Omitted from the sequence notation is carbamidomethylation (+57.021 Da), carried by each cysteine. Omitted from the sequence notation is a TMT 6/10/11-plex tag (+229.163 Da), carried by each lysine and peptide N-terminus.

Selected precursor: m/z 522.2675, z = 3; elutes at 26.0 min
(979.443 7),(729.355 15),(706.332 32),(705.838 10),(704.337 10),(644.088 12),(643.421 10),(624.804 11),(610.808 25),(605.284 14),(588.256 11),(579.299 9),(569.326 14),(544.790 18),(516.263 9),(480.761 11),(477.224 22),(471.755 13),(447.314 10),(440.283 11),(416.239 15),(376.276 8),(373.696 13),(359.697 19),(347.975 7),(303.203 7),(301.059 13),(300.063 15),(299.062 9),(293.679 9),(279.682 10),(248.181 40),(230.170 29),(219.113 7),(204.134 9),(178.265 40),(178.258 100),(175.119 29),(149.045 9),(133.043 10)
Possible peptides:
1. RAECLTQCAAR	confident
Elemental formula: C59[13C]4H110N21[15N]O20S2
Calculated mass: 1563.7813 Da
Error: -0.4 ppm
Share of listed intensity explained: 42%
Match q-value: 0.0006
Taxon: Cricetulus griseus
Residues whose order the peaks leave open: R1-E3
Matched peaks: {"133.043": "immonium C(cam)", "175.119": "y1", "230.170": "cleaved tag", "293.679": "b3^2", "373.696": "b4^2", "440.283": "b2-NH3", "471.755": "b6-H2O^2", "477.224": "y4", "480.761": "b6^2", "516.263": "precursor-H2O^3", "544.790": "b7^2", "569.326": "b3-NH3", "588.256": "y5-NH3", "605.284": "y5", "624.804": "b8^2", "706.332": "y6", "729.355": "b4-NH3", "979.443": "y8"}

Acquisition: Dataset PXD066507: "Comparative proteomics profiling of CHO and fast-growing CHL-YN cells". Origin (species): Cricetulus griseus. Conditions of this sample: tmt channels: CHO-K1-IgG cells, CHL-YN-IgG cells, lung tissue (triplicates); fraction: 23. Digest: trypsin. Run on Orbitrap Fusion Lumos, fragmented with HCD.